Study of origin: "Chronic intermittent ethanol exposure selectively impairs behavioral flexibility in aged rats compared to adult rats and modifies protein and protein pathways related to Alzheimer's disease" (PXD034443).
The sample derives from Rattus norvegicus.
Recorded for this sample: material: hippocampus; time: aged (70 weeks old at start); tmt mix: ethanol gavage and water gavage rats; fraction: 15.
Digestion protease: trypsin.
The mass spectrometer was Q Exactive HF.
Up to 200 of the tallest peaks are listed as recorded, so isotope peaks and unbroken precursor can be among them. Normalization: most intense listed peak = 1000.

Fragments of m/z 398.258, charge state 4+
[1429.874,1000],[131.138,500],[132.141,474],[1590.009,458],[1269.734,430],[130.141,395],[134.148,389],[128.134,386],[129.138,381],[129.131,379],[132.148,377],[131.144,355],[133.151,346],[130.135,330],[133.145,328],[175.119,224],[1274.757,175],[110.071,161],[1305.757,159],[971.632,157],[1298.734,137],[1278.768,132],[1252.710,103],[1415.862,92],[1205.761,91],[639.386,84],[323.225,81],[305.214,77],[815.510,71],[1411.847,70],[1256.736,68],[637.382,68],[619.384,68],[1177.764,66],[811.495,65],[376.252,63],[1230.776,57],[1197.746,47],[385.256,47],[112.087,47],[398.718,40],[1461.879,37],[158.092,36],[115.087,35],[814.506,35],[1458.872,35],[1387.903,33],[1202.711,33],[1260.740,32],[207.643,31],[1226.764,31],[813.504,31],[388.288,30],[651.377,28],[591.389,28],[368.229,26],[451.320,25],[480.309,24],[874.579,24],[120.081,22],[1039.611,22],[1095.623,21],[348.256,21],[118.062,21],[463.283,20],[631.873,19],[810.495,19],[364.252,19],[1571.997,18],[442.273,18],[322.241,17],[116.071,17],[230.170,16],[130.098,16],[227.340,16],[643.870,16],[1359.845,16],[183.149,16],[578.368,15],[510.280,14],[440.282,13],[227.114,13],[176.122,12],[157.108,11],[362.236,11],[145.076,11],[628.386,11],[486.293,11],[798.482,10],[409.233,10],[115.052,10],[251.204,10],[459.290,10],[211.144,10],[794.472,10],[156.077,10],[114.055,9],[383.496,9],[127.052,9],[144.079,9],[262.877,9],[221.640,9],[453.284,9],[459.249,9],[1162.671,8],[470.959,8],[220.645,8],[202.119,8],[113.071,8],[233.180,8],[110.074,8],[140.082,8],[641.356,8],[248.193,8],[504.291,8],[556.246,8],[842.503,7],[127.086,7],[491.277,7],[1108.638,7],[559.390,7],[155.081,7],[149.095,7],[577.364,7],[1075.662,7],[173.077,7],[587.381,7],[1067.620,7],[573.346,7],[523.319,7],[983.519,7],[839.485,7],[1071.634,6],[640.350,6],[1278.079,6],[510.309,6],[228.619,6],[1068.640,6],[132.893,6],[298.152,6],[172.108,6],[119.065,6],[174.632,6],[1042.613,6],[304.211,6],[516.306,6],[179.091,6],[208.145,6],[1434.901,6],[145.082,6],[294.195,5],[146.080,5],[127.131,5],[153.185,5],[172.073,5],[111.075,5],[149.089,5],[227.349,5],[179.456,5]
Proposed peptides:
#1 [TMTpro]-ASRPGK[TMTpro]PLR	confident
Theoretical neutral mass: 1589.0022 Da
Share of listed intensity explained: 59%
Backbone bonds with an ion: 6 of 8
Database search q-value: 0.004
Precursor neutral mass: 1589.003 Da
Fragment annotation:
112.087,imm R-NH3
127.131,reporter
128.134,reporter
129.131,reporter
129.138,reporter
130.135,reporter
130.141,reporter
131.138,reporter
131.144,reporter
132.141,reporter
132.148,reporter
133.145,reporter
133.151,reporter
134.148,reporter
157.108,y1-H2O
158.092,y1-NH3
175.119,y1
176.122,y1+i
305.214,tag ion
348.256,a1
368.229,y3-NH3
376.252,b1
385.256,y3
463.283,b2
591.389,a3
619.384,b3
874.579,y5
971.632,y6
1177.764,a6
1197.746,y8-NH3
1205.761,b6
1590.009,precursor